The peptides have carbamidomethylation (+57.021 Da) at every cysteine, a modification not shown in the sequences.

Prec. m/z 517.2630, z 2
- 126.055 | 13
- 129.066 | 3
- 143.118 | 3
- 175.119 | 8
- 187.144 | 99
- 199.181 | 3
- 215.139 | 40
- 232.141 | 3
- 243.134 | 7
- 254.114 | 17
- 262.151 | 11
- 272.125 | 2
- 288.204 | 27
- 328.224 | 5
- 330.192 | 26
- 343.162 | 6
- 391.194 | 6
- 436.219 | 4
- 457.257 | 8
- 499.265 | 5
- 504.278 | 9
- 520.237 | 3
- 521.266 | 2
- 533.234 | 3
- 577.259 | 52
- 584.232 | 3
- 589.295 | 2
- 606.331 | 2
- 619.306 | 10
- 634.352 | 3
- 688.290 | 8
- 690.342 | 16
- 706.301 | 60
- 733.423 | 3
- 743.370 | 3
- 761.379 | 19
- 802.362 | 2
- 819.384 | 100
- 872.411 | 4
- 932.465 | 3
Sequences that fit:
  TLLEGEESR - very strong
Chemical formula: C42H72N12O18; Calculated mass: 1032.5088 Da; Precursor mass error: +2.6 ppm; Intensity explained: 67%; Cleavages seen: 8 of 8; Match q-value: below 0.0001; Protein match: Keratin, type II cytoskeletal 1 (KRT1, P04264); Location: 484-492; Neutral mass: 1032.511 Da; Order not shown by the fragments: none
Assignments:
ion	m/z
y1	175.119
y2	262.151
y3	391.194
y4	520.237
y5	577.259
y6	706.301
y7	819.384
y8	932.465
b2	215.139
b3	328.224
y6-H2O	688.290
y7-NH3	802.362
a2	187.144
internal LE	243.134

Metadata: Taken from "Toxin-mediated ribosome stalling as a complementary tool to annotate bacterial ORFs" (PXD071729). The analysed material came from Mycobacterium tuberculosis H37Rv. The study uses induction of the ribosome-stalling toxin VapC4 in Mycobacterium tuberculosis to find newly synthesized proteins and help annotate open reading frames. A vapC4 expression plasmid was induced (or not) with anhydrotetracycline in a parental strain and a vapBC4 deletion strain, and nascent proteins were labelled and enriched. The sample was digested using trypsin. Data acquired on Orbitrap Eclipse.